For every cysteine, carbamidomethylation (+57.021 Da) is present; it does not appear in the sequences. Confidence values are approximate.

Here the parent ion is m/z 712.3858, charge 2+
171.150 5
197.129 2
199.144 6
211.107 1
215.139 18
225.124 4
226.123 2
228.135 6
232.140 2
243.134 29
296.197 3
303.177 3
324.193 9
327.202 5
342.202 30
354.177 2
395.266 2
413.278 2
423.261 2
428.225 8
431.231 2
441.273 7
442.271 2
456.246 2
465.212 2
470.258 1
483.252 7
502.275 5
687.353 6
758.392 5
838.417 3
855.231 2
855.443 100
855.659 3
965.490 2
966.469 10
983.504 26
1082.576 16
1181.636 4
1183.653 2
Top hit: EIVVQPAGQAQAGR (confidence 0.99)
PTMs: none; Formula: C60H102N20O20; Precursor error: -0.6 ppm; Intensity explained: 90%; Neutral mass: 1422.757 Da; Order not shown by the fragments: E1-I2, G8-Q9, G13-R14
Peak identities:
- 171.150: int(VV-CO)
- 199.144: int(VV)
- 215.139: a2
- 225.124: b2-H2O
- 228.135: int(VQ)
- 232.140: y2
- 243.134: b2
- 303.177: y3
- 324.193: b3-H2O
- 327.202: int(VVQ)
- 342.202: b3
- 354.177: int(QPAG)
- 413.278: a4
- 423.261: b4-H2O
- 428.225: y9++
- 431.231: y4
- 441.273: b4
- 502.275: y5
- 687.353: y7
- 758.392: y8
- 838.417: y9-NH3
- 855.443: y9
- 966.469: y10-NH3
- 983.504: y10
- 1082.576: y11
- 1181.636: y12

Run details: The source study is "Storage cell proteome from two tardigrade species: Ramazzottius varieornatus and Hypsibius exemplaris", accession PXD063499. The study's record names Ramazzottius varieornatus and Hypsibius exemplaris. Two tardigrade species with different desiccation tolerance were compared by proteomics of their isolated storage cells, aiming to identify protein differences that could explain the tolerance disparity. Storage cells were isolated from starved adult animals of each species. The sample: material: storage cells; treatment: starved 48 h. Proteins were digested with trypsin. For these measurements the instrument was Orbitrap Exploris 480 and fragmentation was done by HCD.